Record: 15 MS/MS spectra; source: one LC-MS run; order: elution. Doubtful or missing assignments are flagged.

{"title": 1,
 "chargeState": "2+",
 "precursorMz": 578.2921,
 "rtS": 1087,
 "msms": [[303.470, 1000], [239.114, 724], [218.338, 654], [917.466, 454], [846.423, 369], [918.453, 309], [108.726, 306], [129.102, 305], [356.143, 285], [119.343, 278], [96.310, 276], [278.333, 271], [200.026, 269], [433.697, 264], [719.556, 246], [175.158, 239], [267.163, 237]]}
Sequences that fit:
* THAEVQGSAQK - low, 60%
Fragment annotation: 129.102 y1-H2O+ | 239.114 b2+ | 846.423 y8+ | 917.466 y9+

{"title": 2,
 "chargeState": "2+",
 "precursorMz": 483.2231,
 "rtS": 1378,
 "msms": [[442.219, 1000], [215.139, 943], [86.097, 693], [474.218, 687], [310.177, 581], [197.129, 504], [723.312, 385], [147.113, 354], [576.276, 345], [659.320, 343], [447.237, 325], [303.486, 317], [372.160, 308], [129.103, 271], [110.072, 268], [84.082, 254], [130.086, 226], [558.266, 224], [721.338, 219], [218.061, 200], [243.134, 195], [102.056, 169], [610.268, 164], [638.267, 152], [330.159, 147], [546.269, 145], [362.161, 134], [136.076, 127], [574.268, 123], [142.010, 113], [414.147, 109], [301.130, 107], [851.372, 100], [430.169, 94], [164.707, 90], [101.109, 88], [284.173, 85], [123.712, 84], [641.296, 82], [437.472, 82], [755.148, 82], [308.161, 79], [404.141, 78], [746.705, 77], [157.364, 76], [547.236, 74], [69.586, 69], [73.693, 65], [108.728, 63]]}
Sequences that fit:
* ELM(ox)EHYK - very high, 99%
Mods: oxidation on M3 | Elemental formula: C42H64N10O14S | Matched intensity: 65% | Protein match: protein-serine/threonine phosphatase (PpD3, Q9VH81) | Taxon: Drosophila melanogaster | Residues the ladder does not order: E1-L2
Fragment annotation: 84.082 K-NH3 immonium | 86.097 L/I immonium | 101.109 K immonium | 102.056 a1+ | 110.072 H immonium | 129.103 y1-H2O+ | 130.086 y1-NH3+ | 136.076 Y immonium | 147.113 y1+ | 215.139 a2+ | 243.134 b2+ | 301.130 int. HY | 310.177 y2+ | 330.159 y5-CH4SO++ | 362.161 y5++ | 372.160 b3-H2O+ | 414.147 int. M(ox)EH | 447.237 y3+ | 474.218 parent-H2O++ | 558.266 y4-H2O+ | 576.276 y4+ | 638.267 b5-H2O+ | 659.320 y5-CH4SO+ | 723.312 y5+

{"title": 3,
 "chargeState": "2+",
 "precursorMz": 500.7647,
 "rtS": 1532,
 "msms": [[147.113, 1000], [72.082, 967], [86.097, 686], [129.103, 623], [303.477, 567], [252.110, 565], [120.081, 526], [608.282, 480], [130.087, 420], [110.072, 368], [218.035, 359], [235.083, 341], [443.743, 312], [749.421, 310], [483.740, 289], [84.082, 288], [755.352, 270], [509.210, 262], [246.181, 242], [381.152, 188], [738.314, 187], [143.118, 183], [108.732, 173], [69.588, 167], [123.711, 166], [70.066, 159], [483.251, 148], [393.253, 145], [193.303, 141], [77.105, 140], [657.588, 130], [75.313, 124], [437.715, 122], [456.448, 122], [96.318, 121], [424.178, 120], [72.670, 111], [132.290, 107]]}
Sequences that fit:
* NHEQVFVK - very high, 99%
Mods: none | Elemental formula: C45H69N13O13 | Matched intensity: 64% | Protein match: Protein krasavietz (kra, Q9VNE2) | Taxon: Drosophila melanogaster | Residues the ladder does not order: none
Fragment annotation: 72.082 V immonium | 84.082 K-NH3 immonium | 110.072 H immonium | 120.081 F immonium | 129.103 y1-H2O+ | 130.087 y1-NH3+ | 147.113 y1+ | 235.083 b2-NH3+ | 246.181 y2+ | 252.110 b2+ | 381.152 b3+ | 393.253 y3+ | 443.743 y7++ | 509.210 b4+ | 608.282 b5+ | 738.314 b6-NH3+ | 749.421 y6+ | 755.352 b6+

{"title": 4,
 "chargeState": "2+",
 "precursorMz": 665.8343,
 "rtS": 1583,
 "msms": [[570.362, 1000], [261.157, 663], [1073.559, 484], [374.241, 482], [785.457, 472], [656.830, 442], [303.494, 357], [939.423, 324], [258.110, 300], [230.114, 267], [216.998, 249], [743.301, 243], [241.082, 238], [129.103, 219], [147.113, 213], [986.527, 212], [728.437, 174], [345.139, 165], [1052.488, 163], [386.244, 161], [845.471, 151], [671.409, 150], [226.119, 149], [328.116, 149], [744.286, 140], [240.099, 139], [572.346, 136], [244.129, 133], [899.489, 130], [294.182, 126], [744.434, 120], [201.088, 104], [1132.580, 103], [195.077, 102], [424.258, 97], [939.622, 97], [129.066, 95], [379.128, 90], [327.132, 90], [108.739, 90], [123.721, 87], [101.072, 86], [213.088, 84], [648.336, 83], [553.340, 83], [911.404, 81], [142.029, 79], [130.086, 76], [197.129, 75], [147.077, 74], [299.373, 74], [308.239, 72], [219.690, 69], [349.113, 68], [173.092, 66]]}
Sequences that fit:
* QESSNGGTPVINK - very high, 99%
Mods: none | Elemental formula: C54H91N17O22 | Matched intensity: 71% | Residues the ladder does not order: Q1-E2, P9-V10
Fragment annotation: 101.072 a1+ | 129.103 y1-H2O+ | 130.086 y1-NH3+ | 147.113 y1+ | 197.129 int. PV | 230.114 a2+ | 240.099 b2-H2O+ | 241.082 b2-NH3+ | 244.129 y2-NH3+ | 258.110 b2+ | 261.157 y2+ | 327.132 b3-H2O+ | 328.116 b3-NH3+ | 345.139 b3+ | 374.241 y3+ | 424.258 int. PVIN | 553.340 y5-NH3+ | 570.362 y5+ | 656.830 parent-H2O++ | 671.409 y6+ | 728.437 y7+ | 743.301 b8-H2O+ | 744.286 b8-NH3+ | 785.457 y8+ | 899.489 y9+ | 939.423 b10-H2O+ | 986.527 y10+ | 1052.488 b11-H2O+ | 1073.559 y11+

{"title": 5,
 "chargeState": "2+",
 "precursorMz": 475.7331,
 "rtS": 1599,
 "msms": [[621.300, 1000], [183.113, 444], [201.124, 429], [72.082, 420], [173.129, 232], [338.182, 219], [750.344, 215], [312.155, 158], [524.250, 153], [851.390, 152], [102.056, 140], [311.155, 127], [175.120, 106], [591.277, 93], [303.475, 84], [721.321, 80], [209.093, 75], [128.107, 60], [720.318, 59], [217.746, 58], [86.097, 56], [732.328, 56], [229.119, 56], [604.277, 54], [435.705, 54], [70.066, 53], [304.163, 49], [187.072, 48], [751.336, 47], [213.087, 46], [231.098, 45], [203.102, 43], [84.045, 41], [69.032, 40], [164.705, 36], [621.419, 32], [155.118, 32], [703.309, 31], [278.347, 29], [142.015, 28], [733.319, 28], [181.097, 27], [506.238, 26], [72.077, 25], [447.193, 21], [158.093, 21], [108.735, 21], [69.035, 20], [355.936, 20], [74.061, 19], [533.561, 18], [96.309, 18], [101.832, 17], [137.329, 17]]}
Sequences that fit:
* VTEPGEYR - very high, 99%
Mods: none | Elemental formula: C41H63N11O15 | Matched intensity: 78% | Residues the ladder does not order: G5-E6
Fragment annotation: 70.066 P immonium | 72.082 V immonium | 74.061 T immonium | 84.045 E-H2O immonium | 102.056 E immonium | 158.093 y1-NH3+ | 173.129 a2+ | 175.120 y1+ | 183.113 b2-H2O+ | 187.072 int. GE | 201.124 b2+ | 203.102 int. TE-CO | 213.087 int. TE-H2O | 231.098 int. TE | 311.155 y5++ | 312.155 b3-H2O+ | 338.182 y2+ | 506.238 y4-H2O+ | 524.250 y4+ | 604.277 y5-NH3+ | 621.300 y5+ | 732.328 y6-H2O+ | 733.319 y6-NH3+ | 750.344 y6+ | 851.390 y7+

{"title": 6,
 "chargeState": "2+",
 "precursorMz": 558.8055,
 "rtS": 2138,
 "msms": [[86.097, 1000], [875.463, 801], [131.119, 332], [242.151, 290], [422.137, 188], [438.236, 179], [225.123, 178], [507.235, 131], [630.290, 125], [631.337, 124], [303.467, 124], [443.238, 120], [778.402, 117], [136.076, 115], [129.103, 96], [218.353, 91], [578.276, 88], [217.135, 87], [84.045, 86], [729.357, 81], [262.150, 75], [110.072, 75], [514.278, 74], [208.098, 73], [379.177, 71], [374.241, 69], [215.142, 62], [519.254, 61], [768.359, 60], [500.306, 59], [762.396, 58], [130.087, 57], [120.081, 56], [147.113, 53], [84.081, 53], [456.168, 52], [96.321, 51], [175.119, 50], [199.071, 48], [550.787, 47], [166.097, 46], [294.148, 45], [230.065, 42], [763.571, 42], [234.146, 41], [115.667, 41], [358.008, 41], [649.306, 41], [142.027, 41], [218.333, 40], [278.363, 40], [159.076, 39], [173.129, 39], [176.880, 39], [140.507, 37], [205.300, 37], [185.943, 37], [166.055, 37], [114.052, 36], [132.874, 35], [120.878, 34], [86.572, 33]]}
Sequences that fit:
* LQPFEQQVK - high, 95%
Mods: none | Elemental formula: C51H81N13O15 | Matched intensity: 51% | Protein match: Golgi microtubule-associated protein, isoform D (Gmap, A0A4D6K5M0) | Taxon: Drosophila melanogaster | Residues the ladder does not order: L1-Q2, P3-F4, E5-Q6, Q7-V8
Fragment annotation: 84.045 E-H2O immonium | 84.081 K-NH3 immonium | 86.097 L/I immonium | 120.081 F immonium | 129.103 y1-H2O+ | 130.087 y1-NH3+ | 147.113 y1+ | 225.123 b2-NH3+ | 242.151 b2+ | 374.241 y3+ | 438.236 y7++ | 630.290 int. PFEQQ | 631.337 y5+ | 729.357 int. PFEQQV | 875.463 y7+

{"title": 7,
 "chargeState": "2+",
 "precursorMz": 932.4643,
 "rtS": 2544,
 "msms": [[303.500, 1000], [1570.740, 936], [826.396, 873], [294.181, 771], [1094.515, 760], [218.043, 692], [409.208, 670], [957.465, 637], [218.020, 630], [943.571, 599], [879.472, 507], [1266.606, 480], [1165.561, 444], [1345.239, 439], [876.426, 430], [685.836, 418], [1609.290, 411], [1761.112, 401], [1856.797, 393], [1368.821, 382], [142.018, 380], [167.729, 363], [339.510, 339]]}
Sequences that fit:
* IVGAEQTAHSTNFVDFK - high, 90%
Mods: none | Elemental formula: C83H126N22O27 | Matched intensity: 43% | Protein match: LP02352p (Dmel\CG18596, Q9VD22) | Taxon: Drosophila melanogaster | Residues the ladder does not order: I1-V2, G3-Q6, S10-V14, F16-K17
Fragment annotation: 294.181 y2+ | 409.208 y3+ | 826.396 y15++ | 957.465 y8+ | 1094.515 y9+ | 1165.561 y10+ | 1266.606 y11+ | 1570.740 b15+

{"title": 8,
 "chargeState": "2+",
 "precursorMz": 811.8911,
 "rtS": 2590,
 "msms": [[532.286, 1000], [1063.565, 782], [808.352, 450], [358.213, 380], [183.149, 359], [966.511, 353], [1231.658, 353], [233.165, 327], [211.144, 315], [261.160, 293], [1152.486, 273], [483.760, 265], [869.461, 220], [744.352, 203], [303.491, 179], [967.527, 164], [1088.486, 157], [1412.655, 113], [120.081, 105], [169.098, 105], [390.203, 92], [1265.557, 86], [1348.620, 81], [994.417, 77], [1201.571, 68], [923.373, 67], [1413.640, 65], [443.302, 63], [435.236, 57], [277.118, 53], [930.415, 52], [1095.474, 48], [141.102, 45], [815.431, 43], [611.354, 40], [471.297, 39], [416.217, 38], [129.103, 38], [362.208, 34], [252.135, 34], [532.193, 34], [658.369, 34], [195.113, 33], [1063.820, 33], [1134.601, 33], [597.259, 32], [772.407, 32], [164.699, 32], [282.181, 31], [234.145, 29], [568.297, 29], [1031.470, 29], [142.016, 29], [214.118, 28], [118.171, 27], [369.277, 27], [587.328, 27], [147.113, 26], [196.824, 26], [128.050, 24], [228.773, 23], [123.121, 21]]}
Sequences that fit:
* PIFLGTADPNSEM(ox)SK - very high, 99%
Mods: oxidation on M13 | Elemental formula: C70H111N17O25S | Matched intensity: 35% | Residues the ladder does not order: P1-I2, P9-N10, S11-M13
Fragment annotation: 120.081 F immonium | 129.103 y1-H2O+ | 147.113 y1+ | 183.149 a2+ | 211.144 b2+ | 234.145 y2+ | 358.213 b3+ | 443.302 a4+ | 471.297 b4+ | 597.259 y5+ | 611.354 b6-H2O+ | 744.352 y7-CH4SO+ | 808.352 y7+ | 815.431 b8+ | 923.373 y8+ | 930.415 y9-CH4SO+ | 994.417 y9+ | 1031.470 y10-CH4SO+ | 1088.486 y11-CH4SO+ | 1095.474 y10+ | 1152.486 y11+ | 1201.571 y12-CH4SO+

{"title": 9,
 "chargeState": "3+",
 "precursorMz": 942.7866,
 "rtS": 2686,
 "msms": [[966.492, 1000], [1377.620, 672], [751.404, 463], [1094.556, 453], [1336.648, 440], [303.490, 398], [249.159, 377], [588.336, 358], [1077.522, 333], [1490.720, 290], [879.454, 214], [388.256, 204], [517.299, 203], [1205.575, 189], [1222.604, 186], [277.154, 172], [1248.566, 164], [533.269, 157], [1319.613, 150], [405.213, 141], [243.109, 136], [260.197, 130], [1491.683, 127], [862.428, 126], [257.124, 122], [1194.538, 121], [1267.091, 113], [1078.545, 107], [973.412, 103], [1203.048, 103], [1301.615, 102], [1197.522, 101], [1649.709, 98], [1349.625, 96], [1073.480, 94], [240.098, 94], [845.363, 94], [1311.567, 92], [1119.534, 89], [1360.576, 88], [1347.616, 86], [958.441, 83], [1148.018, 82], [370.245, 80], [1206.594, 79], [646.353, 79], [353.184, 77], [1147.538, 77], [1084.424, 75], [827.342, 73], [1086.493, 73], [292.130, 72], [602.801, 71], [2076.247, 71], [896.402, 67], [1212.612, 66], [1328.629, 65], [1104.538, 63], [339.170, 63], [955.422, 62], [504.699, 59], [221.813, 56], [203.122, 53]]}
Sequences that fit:
* LYQQLDDKDEEINQQSQYAEQLK - very high, 99%
Mods: none | Elemental formula: C121H188N32O46 | Matched intensity: 73% | Protein match: Kinesin heavy chain (Khc, P17210) | Taxon: Drosophila melanogaster | Residues the ladder does not order: L1-Y2, D6-D9, L22-K23
Fragment annotation: 243.109 int. NQ | 249.159 a2+ | 257.124 int. QQ | 260.197 y2+ | 277.154 b2+ | 292.130 int. YQ | 370.245 y3-H2O+ | 388.256 y3+ | 405.213 b3+ | 517.299 y4+ | 533.269 b4+ | 588.336 y5+ | 602.801 y10-H2O++ | 646.353 b5+ | 751.404 y6+ | 862.428 y7-NH3+ | 879.454 y7+ | 966.492 y8+ | 1077.522 y9-NH3+ | 1094.556 y9+ | 1119.534 b9+ | 1147.538 y19++ | 1203.048 y20-NH3++ | 1205.575 y10-NH3+ | 1222.604 y10+ | 1248.566 b10+ | 1267.091 y21-NH3++ | 1319.613 y11-NH3+ | 1336.648 y11+ | 1349.625 a11+ | 1360.576 b11-NH3+ | 1377.620 b11+ | 1490.720 b12+

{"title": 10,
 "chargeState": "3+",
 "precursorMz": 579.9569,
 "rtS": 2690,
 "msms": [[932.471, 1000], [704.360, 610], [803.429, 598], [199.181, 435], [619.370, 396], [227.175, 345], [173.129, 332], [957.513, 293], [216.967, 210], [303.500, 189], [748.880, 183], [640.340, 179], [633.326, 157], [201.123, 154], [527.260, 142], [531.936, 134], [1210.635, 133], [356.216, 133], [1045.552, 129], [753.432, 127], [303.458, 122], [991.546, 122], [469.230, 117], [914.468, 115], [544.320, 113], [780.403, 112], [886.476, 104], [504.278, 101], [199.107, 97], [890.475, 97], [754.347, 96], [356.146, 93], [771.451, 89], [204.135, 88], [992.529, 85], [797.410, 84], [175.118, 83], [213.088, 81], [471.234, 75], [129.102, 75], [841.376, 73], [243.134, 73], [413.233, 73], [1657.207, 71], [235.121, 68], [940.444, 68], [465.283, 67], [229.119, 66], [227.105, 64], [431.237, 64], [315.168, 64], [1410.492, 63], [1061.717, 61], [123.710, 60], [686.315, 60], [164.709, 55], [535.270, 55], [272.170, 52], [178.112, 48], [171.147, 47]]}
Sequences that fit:
* SGPDNYLTHLIGHEGK - high, 90%
Mods: none | Elemental formula: C76H116N22O25 | Matched intensity: 13% | Protein match: Insulin-degrading enzyme (Ide, P22817) | Taxon: Drosophila melanogaster | Residues the ladder does not order: S1-G2, D4-L7, G12-E14, G15-K16
Fragment annotation: 129.102 y1-H2O+ | 204.135 y2+ | 227.105 y4-NH3++ | 315.168 y3-H2O+ | 527.260 y5+ | 640.340 y6+ | 748.880 y13++ | 753.432 y7+ | 797.410 y14++ | 890.475 y8+ | 991.546 y9+

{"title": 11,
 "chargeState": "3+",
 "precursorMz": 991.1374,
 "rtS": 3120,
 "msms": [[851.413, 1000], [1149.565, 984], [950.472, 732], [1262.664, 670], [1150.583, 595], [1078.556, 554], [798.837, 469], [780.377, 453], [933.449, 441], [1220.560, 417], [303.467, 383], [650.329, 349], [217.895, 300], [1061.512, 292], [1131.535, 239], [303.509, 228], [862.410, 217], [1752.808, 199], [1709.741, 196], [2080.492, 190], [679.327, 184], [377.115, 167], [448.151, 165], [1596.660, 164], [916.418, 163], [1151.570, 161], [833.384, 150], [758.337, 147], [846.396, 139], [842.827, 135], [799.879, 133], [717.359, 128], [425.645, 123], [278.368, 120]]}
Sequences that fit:
* ILGHNDPDASEAM(ox)NDILAQVATNTETSK - high, 90%
Mods: oxidation on M13 | Elemental formula: C122H199N35O49S | Matched intensity: 49% | Protein match: AP-1 complex subunit gamma (AP-1gamma, Q7KVR8) | Taxon: Drosophila melanogaster | Residues the ladder does not order: I1-D6, P7-D8, S10-A12, M13-D15, L17-V20, N23-K28
Fragment annotation: 377.115 int. M(ox)ND | 448.151 int. AM(ox)ND | 650.329 b6+ | 679.327 y6+ | 780.377 y7+ | 798.837 b15++ | 851.413 y8+ | 862.410 b8+ | 916.418 b9-NH3+ | 933.449 b9+ | 1061.512 y10-NH3+ | 1220.560 b12+ | 1262.664 y12+ | 1596.660 b15+ | 1709.741 b16+

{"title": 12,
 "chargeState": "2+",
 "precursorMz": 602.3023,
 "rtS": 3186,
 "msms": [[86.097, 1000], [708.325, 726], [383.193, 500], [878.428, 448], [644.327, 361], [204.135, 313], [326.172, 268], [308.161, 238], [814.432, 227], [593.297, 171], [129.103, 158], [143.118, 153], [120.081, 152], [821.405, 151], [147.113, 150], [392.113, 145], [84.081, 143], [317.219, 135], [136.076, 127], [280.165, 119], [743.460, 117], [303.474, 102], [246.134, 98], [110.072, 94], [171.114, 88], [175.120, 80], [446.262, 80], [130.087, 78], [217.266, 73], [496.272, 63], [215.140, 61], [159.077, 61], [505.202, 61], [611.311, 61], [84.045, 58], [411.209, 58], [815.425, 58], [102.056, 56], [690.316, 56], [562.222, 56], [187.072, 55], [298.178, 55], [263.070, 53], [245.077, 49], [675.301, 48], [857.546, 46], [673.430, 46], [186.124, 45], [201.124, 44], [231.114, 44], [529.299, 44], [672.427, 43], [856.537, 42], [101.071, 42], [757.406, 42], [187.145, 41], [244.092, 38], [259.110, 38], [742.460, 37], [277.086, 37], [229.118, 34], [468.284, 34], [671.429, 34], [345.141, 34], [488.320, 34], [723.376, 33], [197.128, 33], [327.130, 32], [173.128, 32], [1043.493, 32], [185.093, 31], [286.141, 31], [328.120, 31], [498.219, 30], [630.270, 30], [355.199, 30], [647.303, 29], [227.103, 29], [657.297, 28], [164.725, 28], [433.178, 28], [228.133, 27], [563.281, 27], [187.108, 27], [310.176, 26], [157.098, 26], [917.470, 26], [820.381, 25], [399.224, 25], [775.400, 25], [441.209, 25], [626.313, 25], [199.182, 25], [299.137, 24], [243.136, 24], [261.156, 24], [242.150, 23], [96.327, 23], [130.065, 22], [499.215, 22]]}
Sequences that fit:
* (pyro)-QTLGLDM(ox)ELGK - very high, 99%
Mods: cyclisation to pyroglutamate on the N-terminus and oxidation on M7 | Elemental formula: C51H86N12O19S | Matched intensity: 71% | Protein match: T-complex protein 1 subunit beta (CCT2, Q9W392) | Taxon: Drosophila melanogaster | Residues the ladder does not order: Q1-L3
Fragment annotation: 84.045 a1+ | 84.081 K-NH3 immonium | 86.097 L/I immonium | 101.071 Q immonium | 102.056 E immonium | 129.103 y1-H2O+ | 130.087 y1-NH3+ | 143.118 int. LG-CO | 147.113 y1+ | 171.114 int. LG | 185.093 a2+ | 186.124 y2-H2O+ | 187.108 y2-NH3+ | 187.145 int. TL-CO | 197.128 int. TL-H2O | 201.124 int. LD-CO | 204.135 y2+ | 215.140 int. TL | 229.118 int. LD | 243.136 int. EL | 263.070 int. DM(ox) | 277.086 int. M(ox)E | 286.141 int. GLD | 298.178 a3+ | 308.161 b3-H2O+ | 317.219 y3+ | 326.172 b3+ | 355.199 a4+ | 383.193 b4+ | 392.113 int. DM(ox)E | 399.224 int. LGLD | 411.209 y7++ | 433.178 int. GLDM(ox) | 446.262 y4+ | 529.299 y5-CH4SO+ | 593.297 y5+ | 644.327 y6-CH4SO+ | 690.316 y6-H2O+ | 708.325 y6+ | 757.406 y7-CH4SO+ | 814.432 y8-CH4SO+ | 821.405 y7+ | 878.428 y8+

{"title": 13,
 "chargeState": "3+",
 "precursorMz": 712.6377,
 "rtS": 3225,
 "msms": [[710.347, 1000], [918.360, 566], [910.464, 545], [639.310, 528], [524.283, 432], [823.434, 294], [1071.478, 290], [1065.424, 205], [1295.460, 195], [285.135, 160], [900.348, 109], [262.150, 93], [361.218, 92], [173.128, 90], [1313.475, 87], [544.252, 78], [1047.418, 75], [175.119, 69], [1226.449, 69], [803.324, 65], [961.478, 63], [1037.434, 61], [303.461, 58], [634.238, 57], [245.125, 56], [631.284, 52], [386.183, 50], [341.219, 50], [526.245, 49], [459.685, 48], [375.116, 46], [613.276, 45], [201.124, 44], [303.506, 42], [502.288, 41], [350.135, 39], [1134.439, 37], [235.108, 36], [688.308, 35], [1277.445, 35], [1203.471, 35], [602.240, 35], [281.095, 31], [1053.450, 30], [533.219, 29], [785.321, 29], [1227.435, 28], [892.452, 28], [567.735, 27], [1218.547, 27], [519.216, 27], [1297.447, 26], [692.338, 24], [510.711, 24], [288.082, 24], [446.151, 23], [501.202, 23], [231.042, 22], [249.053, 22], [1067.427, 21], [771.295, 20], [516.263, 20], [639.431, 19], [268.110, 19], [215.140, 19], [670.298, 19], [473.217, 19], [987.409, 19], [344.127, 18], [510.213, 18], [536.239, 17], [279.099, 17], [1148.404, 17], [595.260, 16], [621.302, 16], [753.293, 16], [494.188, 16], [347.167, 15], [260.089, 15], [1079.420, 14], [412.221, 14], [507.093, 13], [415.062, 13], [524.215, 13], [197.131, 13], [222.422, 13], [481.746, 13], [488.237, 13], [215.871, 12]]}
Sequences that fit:
* FHTSASGDDFC[+58.0055]SLADYVSR - high, 90%
Protein match: Heat shock protein 83 (Hsp83, P02828) | Taxon: Drosophila melanogaster
Fragment annotation: 173.128 int. SL-CO | 175.119 y1+ | 201.124 int. SL | 231.042 int. C[+58.0055]S-H2O | 245.125 y2-NH3+ | 249.053 int. C[+58.0055]S | 260.089 int. SGD | 262.150 y2+ | 279.099 int. DY | 285.135 b2+ | 288.082 int. GDD | 347.167 y6-NH3++ | 350.135 int. ADY | 361.218 y3+ | 375.116 int. SGDD | 386.183 b3+ | 412.221 y7++ | 459.685 b9++ | 473.217 b4+ | 524.215 b10-H2O++ | 524.283 y4+ | 526.245 b5-H2O+ | 533.219 b10++ | 536.239 y9++ | 544.252 b5+ | 613.276 b6-H2O+ | 621.302 y5-H2O+ | 631.284 b6+ | 639.310 y5+ | 670.298 b7-H2O+ | 688.308 b7+ | 692.338 y6-H2O+ | 710.347 y6+ | 785.321 b8-H2O+ | 823.434 y7+ | 892.452 y8-H2O+ | 900.348 b9-H2O+ | 910.464 y8+ | 918.360 b9+ | 1037.434 a10+ | 1047.418 b10-H2O+ | 1065.424 b10+ | 1071.478 y9+ | 1218.547 y10+ | 1226.449 b11+ | 1295.460 b12-H2O+ | 1313.475 b12+

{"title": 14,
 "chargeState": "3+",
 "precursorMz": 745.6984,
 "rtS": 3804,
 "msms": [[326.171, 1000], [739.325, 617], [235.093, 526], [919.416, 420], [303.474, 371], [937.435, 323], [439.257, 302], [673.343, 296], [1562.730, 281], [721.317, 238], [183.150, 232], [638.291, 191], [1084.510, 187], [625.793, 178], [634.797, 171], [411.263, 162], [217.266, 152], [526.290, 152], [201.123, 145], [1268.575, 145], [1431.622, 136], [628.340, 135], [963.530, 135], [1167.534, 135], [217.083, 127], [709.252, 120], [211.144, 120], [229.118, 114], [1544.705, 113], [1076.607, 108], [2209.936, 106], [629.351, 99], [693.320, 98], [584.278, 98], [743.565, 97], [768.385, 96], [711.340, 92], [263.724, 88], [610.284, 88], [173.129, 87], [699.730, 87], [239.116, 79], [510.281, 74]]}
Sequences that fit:
* HEELETPTFTTYIPIDISE - high, 90%
Mods: none | Elemental formula: C101H151N21O36 | Matched intensity: 75% | Protein match: Chloride intracellular channel Clic (Clic, Q9VY78) | Taxon: Drosophila melanogaster | Residues the ladder does not order: H1-E5, P7-T8, T10-I13, P14-I17, S18-E19
Fragment annotation: 173.129 int. IS-CO | 183.150 int. IP-CO | 201.123 int. IS | 211.144 int. IP | 217.083 y2-H2O+ | 229.118 int. ID | 235.093 y2+ | 239.116 a2+ | 326.171 int. PID | 439.257 int. IPID | 526.290 int. PIDIS | 584.278 b10-H2O++ | 610.284 a5+ | 634.797 b11-H2O++ | 638.291 b5+ | 673.343 y6+ | 711.340 int. PTFTTY | 721.317 b6-H2O+ | 739.325 b6+ | 919.416 b8-H2O+ | 937.435 b8+ | 1084.510 b9+ | 1167.534 b10-H2O+ | 1268.575 b11-H2O+ | 1431.622 b12-H2O+ | 1544.705 b13-H2O+ | 1562.730 b13+

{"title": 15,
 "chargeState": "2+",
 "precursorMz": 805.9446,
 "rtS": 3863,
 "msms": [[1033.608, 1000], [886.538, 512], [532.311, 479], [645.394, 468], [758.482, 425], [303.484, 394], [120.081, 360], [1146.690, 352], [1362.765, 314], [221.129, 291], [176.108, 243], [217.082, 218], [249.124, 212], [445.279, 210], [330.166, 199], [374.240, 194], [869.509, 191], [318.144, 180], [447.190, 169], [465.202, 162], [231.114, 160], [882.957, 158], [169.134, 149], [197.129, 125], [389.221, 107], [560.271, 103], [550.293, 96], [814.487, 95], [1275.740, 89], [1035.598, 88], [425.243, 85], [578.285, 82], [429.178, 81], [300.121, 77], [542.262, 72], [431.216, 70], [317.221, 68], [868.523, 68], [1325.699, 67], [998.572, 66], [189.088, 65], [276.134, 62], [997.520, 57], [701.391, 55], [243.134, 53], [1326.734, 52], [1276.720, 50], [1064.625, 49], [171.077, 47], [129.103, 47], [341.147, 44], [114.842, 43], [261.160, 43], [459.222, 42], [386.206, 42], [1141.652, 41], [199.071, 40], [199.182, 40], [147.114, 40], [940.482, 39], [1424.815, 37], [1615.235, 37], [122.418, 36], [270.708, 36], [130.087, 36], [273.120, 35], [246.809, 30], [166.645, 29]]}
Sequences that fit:
* FTSELFQLLSAGGLK - very high, 99%
Mods: none | Elemental formula: C75H119N17O22 | Matched intensity: 75% | Protein match: SD11922p (Spn55B, Q7JV69) | Taxon: Drosophila melanogaster | Residues the ladder does not order: F1-T2, G13-L14
Fragment annotation: 120.081 F immonium | 129.103 y1-H2O+ | 130.087 y1-NH3+ | 147.114 y1+ | 171.077 int. TS-H2O | 189.088 int. TS | 199.071 int. SE-H2O | 217.082 int. SE | 221.129 a2+ | 231.114 b2-H2O+ | 243.134 int. EL | 249.124 b2+ | 261.160 int. LF | 273.120 int. SAGG | 276.134 int. FQ | 317.221 y3+ | 318.144 b3-H2O+ | 330.166 int. SEL | 374.240 y4+ | 389.221 int. LFQ | 431.216 int. TSEL | 445.279 y5+ | 447.190 b4-H2O+ | 465.202 b4+ | 532.311 y6+ | 550.293 a5+ | 560.271 b5-H2O+ | 578.285 b5+ | 645.394 y7+ | 758.482 y8+ | 868.523 y9-H2O+ | 869.509 y9-NH3+ | 886.538 y9+ | 1033.608 y10+ | 1146.690 y11+ | 1275.740 y12+ | 1362.765 y13+

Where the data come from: The origin of the sample is Drosophila melanogaster. Protease for the digest: trypsin. The mass spectrometer used was Q Exactive HF, with HCD as the fragmentation method.